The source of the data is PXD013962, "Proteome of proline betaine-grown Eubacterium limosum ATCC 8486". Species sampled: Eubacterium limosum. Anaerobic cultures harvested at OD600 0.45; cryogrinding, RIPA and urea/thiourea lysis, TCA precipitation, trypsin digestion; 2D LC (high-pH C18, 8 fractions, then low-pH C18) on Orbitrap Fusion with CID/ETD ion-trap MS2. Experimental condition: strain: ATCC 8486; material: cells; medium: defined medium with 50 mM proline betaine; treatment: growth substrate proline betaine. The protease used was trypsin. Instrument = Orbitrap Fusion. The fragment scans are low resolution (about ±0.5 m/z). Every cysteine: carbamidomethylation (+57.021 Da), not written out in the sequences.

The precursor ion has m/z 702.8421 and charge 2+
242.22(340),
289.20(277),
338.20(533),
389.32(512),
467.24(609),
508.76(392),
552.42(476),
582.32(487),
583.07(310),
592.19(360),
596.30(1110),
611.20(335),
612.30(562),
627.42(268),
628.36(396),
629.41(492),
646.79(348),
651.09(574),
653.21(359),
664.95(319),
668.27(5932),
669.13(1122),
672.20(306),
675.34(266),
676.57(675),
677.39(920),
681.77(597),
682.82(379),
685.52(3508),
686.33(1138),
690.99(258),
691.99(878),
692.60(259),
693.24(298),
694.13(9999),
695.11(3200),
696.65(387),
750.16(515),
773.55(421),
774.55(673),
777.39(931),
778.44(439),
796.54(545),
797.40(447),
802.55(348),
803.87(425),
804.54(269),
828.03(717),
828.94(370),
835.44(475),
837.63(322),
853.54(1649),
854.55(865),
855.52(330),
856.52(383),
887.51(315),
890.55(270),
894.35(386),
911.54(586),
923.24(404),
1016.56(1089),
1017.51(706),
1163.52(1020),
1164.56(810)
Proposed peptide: QLFYGTVEEYR [very high, 99%]
Modified residues: none
Formula: C65H93N15O20
Calculated monoisotopic mass: 1403.6721 Da
Precursor mass error: -1.8 ppm
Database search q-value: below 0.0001
Protein: ABC transporter (B2M23_01025, A0AAC9QR76)
Measured neutral mass: 1403.670 Da
Identified fragments:
242.22(340) (b2),
289.20(277) (none),
338.20(533) (y2),
389.32(512) (b3),
467.24(609) (y3),
508.76(392) (none),
552.42(476) (b4),
582.32(487) (none),
583.07(310) (none),
592.19(360) (none),
596.30(1110) (y4),
611.20(335) (none),
612.30(562) (none),
627.42(268) (none),
628.36(396) (none),
629.41(492) (none),
646.79(348) (none),
651.09(574) (none),
653.21(359) (none),
664.95(319) (none),
668.27(5932) (none),
669.13(1122) (none),
672.20(306) (none),
675.34(266) (none),
676.57(675) (none),
677.39(920) (y5-H2O),
681.77(597) (none),
682.82(379) (none),
685.52(3508) (none),
686.33(1138) (none),
690.99(258) (none),
691.99(878) (none),
692.60(259) (none),
693.24(298) (none),
694.13(9999) (p-H2O++),
695.11(3200) (none),
696.65(387) (none),
750.16(515) (none),
773.55(421) (none),
774.55(673) (none),
777.39(931) (none),
778.44(439) (none),
796.54(545) (y6),
797.40(447) (none),
802.55(348) (none),
803.87(425) (none),
804.54(269) (none),
828.03(717) (none),
828.94(370) (none),
835.44(475) (y7-H2O),
837.63(322) (none),
853.54(1649) (y7),
854.55(865) (y7 isotope),
855.52(330) (none),
856.52(383) (none),
887.51(315) (none),
890.55(270) (none),
894.35(386) (none),
911.54(586) (none),
923.24(404) (none),
1016.56(1089) (y8),
1017.51(706) (y8 isotope),
1163.52(1020) (y9),
1164.56(810) (y9 isotope)